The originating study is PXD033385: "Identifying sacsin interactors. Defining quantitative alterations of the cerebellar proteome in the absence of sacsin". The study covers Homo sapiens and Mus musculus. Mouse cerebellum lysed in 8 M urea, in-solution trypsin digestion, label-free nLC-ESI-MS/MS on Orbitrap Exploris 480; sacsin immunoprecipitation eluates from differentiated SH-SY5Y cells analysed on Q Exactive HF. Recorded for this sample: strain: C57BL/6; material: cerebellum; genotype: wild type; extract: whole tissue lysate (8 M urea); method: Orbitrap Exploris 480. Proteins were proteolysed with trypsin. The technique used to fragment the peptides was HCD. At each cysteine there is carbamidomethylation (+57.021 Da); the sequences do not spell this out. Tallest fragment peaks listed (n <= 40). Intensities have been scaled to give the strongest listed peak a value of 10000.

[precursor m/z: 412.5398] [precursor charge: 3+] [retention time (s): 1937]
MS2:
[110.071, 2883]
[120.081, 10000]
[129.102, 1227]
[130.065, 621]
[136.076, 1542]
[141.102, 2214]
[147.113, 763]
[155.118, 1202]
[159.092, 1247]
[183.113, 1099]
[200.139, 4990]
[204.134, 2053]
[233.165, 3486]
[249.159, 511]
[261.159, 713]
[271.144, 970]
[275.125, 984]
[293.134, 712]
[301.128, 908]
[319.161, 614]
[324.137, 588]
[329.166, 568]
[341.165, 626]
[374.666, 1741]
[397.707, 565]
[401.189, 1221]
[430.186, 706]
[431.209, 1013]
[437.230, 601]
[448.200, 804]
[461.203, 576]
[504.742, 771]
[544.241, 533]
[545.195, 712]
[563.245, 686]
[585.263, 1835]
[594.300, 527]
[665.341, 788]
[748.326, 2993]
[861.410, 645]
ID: NIFIYHEDGK [confident]
Modified residues: none; Molecular formula: C57H82N14O17; Monoisotopic mass: 1234.5982 Da; Bonds covered: 8 of 9; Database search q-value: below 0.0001; Measured neutral mass: 1234.598 Da; Residues whose order the peaks leave open: N1-I2
Peak annotations: 120.081: imm F; 200.139: a(2); 233.165: IF-CO internal; 748.326: y(6); 110.071: imm H; 204.134: y(2); 585.263: y(5); 374.666: y(6) 2+; 136.076: imm Y; 129.102: y(1)-H2O; 431.209: y(7) 2+; 301.128: YH internal; 448.200: y(4); 504.742: y(8) 2+; 147.113: y(1); 261.159: IF internal; 293.134: y(5) 2+; 545.195: YHED internal; 861.410: y(7); 319.161: y(3)